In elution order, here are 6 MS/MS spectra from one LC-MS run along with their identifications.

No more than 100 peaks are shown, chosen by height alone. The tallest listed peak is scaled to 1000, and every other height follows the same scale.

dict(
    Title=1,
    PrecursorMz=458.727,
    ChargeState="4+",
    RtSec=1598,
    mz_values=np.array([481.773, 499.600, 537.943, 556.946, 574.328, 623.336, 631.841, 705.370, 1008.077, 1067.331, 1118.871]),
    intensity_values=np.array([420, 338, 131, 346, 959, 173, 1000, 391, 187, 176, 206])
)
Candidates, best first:
1) YGDSFDGKTASLC[Carbamidomethyl]VRR | fairly high, 90%
Residues the ladder does not order: G7-K8, T9-R16
Fragment ions: y8++ at 481.773 | y10++ at 574.328 | y11++ at 631.841 | y12++ at 705.370 | y13+++ at 499.600 | y14+++ at 537.943 | y15+++ at 556.946 | y11-NH3++ at 623.336

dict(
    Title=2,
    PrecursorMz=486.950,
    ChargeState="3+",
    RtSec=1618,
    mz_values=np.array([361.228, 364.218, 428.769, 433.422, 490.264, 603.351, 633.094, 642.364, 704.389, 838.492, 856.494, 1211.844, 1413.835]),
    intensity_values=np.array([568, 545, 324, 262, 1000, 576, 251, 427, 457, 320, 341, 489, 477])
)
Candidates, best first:
1) KIRDEITIEVSR | fairly high, 90%
Residues the ladder does not order: K1-E5, E9-R12
Fragment ions: y4 at 490.264 | y5 at 603.351 | y6 at 704.389 | b5 at 642.364 | b7 at 856.494 | b7-H2O at 838.492

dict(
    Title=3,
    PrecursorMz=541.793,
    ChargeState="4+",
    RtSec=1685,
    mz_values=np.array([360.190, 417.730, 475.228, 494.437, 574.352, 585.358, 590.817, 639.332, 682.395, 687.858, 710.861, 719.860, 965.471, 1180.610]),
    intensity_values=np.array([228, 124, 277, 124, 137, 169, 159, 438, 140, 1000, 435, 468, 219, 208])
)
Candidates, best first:
1) LKAVYNTPPSKFETIDQGR | fairly high, 90%
Residues the ladder does not order: L1-T7, S10-K11, F12-I15, D16-R19
Fragment ions: y4 at 475.228 | y8 at 965.471 | y10 at 1180.610 | y11++ at 639.332 | y12++ at 687.858

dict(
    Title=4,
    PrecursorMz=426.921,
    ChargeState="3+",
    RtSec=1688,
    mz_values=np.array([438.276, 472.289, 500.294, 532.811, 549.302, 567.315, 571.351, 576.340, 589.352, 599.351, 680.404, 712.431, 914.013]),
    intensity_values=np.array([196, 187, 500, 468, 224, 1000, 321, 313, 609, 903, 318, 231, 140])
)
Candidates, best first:
1) TLREVIEKYK | high, 99%
Residues the ladder does not order: R3-E4, K8-K10
Fragment ions: y3 at 438.276 | y4 at 567.315 | y5 at 680.404 | y8++ at 532.811 | y9++ at 589.352 | b4 at 500.294 | b5 at 599.351 | b6 at 712.431 | y4-H2O at 549.302 | a4 at 472.289

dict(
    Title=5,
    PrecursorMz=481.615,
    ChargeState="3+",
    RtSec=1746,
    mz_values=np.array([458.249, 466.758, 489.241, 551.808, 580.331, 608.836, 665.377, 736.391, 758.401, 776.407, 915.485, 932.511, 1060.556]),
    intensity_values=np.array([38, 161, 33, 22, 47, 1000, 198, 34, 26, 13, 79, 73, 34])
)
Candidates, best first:
1) IIGGGLPVGAYGGRR | fairly high, 90%
Residues the ladder does not order: G5-L6, P7-V8, G9-R15
Fragment ions: y7 at 736.391 | y9 at 932.511 | y9++ at 466.758 | y11++ at 551.808 | y12++ at 580.331 | y13++ at 608.836 | y14++ at 665.377 | y9-NH3 at 915.485 | y9-NH3++ at 458.249

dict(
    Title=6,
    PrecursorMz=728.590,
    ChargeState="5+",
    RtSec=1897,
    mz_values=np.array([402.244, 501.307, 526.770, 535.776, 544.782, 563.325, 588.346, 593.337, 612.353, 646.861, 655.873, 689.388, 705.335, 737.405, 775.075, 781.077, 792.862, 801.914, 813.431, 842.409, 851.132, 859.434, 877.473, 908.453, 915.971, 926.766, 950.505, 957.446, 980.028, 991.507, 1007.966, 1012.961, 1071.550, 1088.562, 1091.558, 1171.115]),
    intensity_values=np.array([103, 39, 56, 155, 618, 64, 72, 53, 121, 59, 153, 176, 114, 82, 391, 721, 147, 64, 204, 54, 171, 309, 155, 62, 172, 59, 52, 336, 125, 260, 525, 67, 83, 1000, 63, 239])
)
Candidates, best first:
1) NVKPRPLSPYASYEDLKPPTSPIPNSTTSVSPAK | fairly high, 90%
Residues the ladder does not order: N1-A11, P18-S21, S31-K34
Fragment ions: y4 at 402.244 | y5 at 501.307 | y6 at 588.346 | y7 at 689.388 | y9 at 877.473 | y10 at 991.507 | y11 at 1088.562 | y11++ at 544.782 | b11++ at 612.353 | b12++ at 655.873 | b13++ at 737.405 | b14++ at 801.914 | b15++ at 859.434 | b16++ at 915.971 | b17++ at 980.028 | b21++ at 1171.115 | b21+++ at 781.077 | b22+++ at 813.431 | b23+++ at 851.132 | b26+++ at 950.505 | y11-NH3 at 1071.550 | y11-H2O++ at 535.776 | b12-H2O++ at 646.861 | int. PPTSPI at 593.337

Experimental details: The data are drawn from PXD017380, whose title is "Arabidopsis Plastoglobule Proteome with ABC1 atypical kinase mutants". The sample under study is from Arabidopsis thaliana. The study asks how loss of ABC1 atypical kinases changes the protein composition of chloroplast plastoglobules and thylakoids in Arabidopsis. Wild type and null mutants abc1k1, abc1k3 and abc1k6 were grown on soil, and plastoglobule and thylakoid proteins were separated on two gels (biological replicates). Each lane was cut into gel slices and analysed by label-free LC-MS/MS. Sample details: strain: Col-0; time: 2.5 weeks growth; medium: soil, 16 hour photoperiod. Proteolysis was carried out with trypsin. These spectra were measured on Q Exactive.